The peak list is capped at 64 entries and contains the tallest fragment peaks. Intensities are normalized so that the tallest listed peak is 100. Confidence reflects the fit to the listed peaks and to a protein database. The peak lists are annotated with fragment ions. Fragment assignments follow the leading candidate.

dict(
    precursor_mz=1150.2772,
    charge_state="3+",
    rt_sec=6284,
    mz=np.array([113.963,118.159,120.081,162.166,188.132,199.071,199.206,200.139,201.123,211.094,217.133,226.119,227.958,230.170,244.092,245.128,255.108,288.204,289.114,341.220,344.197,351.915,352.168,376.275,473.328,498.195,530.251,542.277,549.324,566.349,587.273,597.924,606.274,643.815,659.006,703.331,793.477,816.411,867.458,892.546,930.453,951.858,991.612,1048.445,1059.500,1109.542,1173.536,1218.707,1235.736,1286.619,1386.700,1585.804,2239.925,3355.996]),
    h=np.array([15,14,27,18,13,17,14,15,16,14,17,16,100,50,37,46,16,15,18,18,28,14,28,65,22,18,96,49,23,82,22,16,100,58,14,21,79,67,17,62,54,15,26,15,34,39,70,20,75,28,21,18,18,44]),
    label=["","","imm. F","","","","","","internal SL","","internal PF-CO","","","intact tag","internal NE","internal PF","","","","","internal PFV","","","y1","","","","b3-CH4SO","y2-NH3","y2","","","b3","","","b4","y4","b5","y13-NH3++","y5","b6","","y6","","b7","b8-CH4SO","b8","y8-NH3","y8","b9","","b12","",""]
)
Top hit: [TMT6plex]-NM[Oxidation]DPLNENIVSLLQGSQDPFVVNIW[Trp->Kynurenin]K[TMT6plex]
Confidence: 0.90
Calculated mass: 3447.8114 Da | Explained intensity: 62% | Bonds covered: 14 of 25 | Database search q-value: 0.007 | Order taken from the database: N1-D3, V10-L12, L13-D18, P19-F20, N23-I24

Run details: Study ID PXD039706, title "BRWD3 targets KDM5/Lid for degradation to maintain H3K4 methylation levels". The sample comes from Drosophila melanogaster. Sample conditions: material: embryos; time: 18-24 h after egg laying; extract: anti-HA immunoprecipitation; mixed conditions: BRWD3-HA IP and Oregon-R control IP, 3 replicates each. The digestion used trypsin. Spectra were acquired by HCD fragmentation; the instrument was Orbitrap Fusion.